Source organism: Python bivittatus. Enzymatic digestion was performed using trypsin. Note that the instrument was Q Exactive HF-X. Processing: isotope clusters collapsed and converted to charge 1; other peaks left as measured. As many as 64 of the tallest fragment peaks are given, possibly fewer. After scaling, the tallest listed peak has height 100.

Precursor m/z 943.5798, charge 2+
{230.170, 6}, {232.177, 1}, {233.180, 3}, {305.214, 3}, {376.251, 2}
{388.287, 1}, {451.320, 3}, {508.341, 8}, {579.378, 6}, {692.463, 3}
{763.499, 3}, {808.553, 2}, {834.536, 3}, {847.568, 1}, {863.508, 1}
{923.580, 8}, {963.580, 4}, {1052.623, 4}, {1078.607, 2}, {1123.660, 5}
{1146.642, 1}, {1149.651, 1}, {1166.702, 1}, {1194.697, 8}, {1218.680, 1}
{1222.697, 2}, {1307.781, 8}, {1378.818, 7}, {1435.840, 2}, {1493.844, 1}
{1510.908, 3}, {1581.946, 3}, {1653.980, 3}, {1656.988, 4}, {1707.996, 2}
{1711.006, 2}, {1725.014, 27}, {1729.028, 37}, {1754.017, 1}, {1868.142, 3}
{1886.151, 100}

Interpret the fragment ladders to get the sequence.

Precursor m/z 943.5798, charge 2+, neutral mass 1885.145 Da.

In the y series, reading runs from the C-terminus and begins at water plus a proton (19.018):
y1 451.320: +432.302 = K(+304.21)
y2 508.341: +57.021 = G
y3 579.378: +71.037 = A
y4 692.463: +113.085 = L/I
y5 763.499: +71.036 = A
y6 834.536: +71.037 = A
y7 963.580: +129.044 = E
y8 1078.607: +115.027 = D
y9 1510.908: +432.301 = K(+304.21)
Remaining mass between the last y ion and MH+: 375.24 = A with the terminal +304.21

b series, reading in from the N-terminus, initial value a proton (1.007):
b1 376.251: +375.244 = A with the terminal +304.21
b2 808.553: +432.302 = K(+304.21)
b3 923.580: +115.027 = D
b4 1052.623: +129.043 = E
b5 1123.660: +71.037 = A
b6 1194.697: +71.037 = A
b7 1307.781: +113.084 = L/I
b8 1378.818: +71.037 = A
b9 1435.840: +57.022 = G
Step from the last b ion to MH+ less water: 432.30 = K(+304.21)

We match the spectrum to (tmtpro)-AK(tmtpro)DEAALAGK(tmtpro), calculated mass 1885.145 Da. The ladders do not distinguish L from I.

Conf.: very strong, 99%
Interpreted peaks:
305.214	cleaved tag
376.251	b1+
451.320	y1+
508.341	y2+
579.378	y3+
692.463	y4+
763.499	y5+
808.553	b2+
834.536	y6+
923.580	b3+
963.580	y7+
1052.623	b4+
1078.607	y8+
1123.660	b5+
1166.702	a6+
1194.697	b6+
1307.781	b7+
1378.818	b8+
1435.840	b9+
1510.908	y9+
1886.151	p+